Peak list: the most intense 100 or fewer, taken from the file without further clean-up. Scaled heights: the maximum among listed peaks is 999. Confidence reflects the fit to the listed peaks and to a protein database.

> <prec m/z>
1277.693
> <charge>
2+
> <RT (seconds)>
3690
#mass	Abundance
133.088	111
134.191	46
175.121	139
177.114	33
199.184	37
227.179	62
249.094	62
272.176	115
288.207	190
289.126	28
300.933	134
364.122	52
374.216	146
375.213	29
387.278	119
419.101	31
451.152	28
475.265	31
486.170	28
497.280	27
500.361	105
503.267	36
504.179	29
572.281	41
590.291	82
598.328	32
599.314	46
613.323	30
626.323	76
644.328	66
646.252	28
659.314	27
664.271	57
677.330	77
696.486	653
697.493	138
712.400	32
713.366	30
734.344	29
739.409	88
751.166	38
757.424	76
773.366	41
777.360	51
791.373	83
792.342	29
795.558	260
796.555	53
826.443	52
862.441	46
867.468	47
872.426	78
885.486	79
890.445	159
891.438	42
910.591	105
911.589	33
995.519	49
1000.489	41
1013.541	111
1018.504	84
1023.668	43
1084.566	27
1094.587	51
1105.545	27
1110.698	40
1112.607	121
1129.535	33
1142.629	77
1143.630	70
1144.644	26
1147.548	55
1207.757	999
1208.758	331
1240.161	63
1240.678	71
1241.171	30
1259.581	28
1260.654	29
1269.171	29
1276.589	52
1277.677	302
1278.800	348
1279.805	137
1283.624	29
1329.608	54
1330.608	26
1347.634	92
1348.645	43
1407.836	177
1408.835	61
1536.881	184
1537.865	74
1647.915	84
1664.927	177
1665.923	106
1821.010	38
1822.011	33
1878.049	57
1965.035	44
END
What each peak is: 175.121 = y1 +R, 288.207 = y2 +L, 387.278 = y3 +V, 500.361 = y4 +L, 696.486 = y6 +PV, 795.558 = y7 +V, 910.591 = y8 +D, 1023.668 = y9 +L, 1110.698 = y10 +S, 1207.757 = y11 +P, 1407.836 = y13 +EA, 1536.881 = y14 +E, 1664.927 = y15 +Q, 1821.010 = y17 +GV, 1878.049 = y18 +G, 227.179 = b2 +LI, 374.216 = b3 +M[Oxidation], 475.265 = b4 +T, 590.291 = b5 +D, 677.330 = b6 +S, 734.344 = b7 +G, 791.373 = b8 +G, 890.445 = b9 +V, 1018.504 = b10 +Q, 1147.548 = b11 +E, 1347.634 = b13 +EA, 1647.915 = y15-17, 572.281 = b5-18, 613.323 = b6-64, 659.314 = b6-18, 773.366 = b8-18, 826.443 = b9-64, 872.426 = b9-18, 1000.489 = b10-18, 1129.535 = b11-18, 1259.581 = b12-17, 1283.624 = b13-64, 1329.608 = b13-18, 199.184 = a2, 862.441 = a9, 1269.171 = precursor-17(2+), 249.094 = internal-M[Oxidation]T, 364.122 = internal-M[Oxidation]TD, 451.152 = internal-M[Oxidation]TDS, 697.493 = y6 13C, 796.555 = y7 13C, 911.589 = y8 13C, 1208.758 = y11 13C, 1330.608 = b13-18 13C, 1348.645 = b13 13C, 1408.835 = y13 13C, 1665.923 = y15 13C, 1822.011 = y17 13C
Top candidate: LIM[Oxidation]TDSGGVQEEAPSLDVPVLVLR, 99%
Elemental formula: C111H188N28O38S; Theoretical neutral mass: 2553.3360 Da; Matched intensity: 65%; Bonds covered: 20 of 23; Neutral mass: 2553.371 Da; Stretches of unproven order: E12-A13, P19-V20

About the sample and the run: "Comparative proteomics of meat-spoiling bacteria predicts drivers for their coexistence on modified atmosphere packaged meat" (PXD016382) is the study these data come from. The sample: material: bacterial cells; medium: meat simulation medium; time: exponential growth phase. Proteins were cut into peptides with trypsin. Which instrument and fragmentation? Q Exactive HF-X and HCD.